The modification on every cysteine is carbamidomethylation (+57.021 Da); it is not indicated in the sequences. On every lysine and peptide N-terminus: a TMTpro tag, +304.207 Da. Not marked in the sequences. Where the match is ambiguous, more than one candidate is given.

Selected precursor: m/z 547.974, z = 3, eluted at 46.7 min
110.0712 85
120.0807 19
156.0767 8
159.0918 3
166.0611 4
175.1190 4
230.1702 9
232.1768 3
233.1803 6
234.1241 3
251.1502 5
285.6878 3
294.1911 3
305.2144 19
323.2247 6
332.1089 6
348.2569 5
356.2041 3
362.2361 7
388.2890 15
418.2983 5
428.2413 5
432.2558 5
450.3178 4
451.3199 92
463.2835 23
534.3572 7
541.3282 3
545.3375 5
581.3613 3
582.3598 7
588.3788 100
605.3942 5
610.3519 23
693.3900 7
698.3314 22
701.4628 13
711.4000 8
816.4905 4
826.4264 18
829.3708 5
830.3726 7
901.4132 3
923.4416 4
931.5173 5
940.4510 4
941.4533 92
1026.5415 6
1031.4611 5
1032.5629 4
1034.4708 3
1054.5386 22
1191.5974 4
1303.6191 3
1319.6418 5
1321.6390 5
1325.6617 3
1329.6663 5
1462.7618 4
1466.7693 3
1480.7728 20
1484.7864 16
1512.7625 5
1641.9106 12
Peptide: GTFTDDLHK
How sure: very strong, 99%
Modifications: only the fixed ones; Chemical formula: C61[13C]14H118N14[15N]4O22; Theoretical neutral mass: 1640.9019 Da; Intensity explained: 71%; Backbone bonds with an ion: 8 of 8; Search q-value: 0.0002; Order not fixed by the main ion series: none
Interpreted peaks: 110.0712 -> imm. H, 120.0807 -> imm. F, 251.1502 -> internal-LH, 305.2144 -> tag ion, 332.1089 -> internal-TDD, 362.2361 -> b1, 451.3199 -> y1, 463.2835 -> b2, 582.3598 -> a3, 588.3788 -> y2, 610.3519 -> b3, 693.3900 -> b4-H2O, 701.4628 -> y3, 711.4000 -> b4, 816.4905 -> y4, 826.4264 -> b5, 923.4416 -> b6-H2O, 931.5173 -> y5, 941.4533 -> b6, 1026.5415 -> a7, 1032.5629 -> y6, 1054.5386 -> b7, 1191.5974 -> b8, 1641.9106 -> prec

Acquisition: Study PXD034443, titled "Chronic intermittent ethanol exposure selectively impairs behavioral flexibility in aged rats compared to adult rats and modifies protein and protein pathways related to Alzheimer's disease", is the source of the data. The sample comes from Rattus norvegicus. Conditions of this sample: material: hippocampus; time: aged (70 weeks old at start); tmt mix: ethanol gavage and water gavage rats; fraction: 1. Proteins were subjected to digestion with trypsin. The instrument used was Q Exactive HF.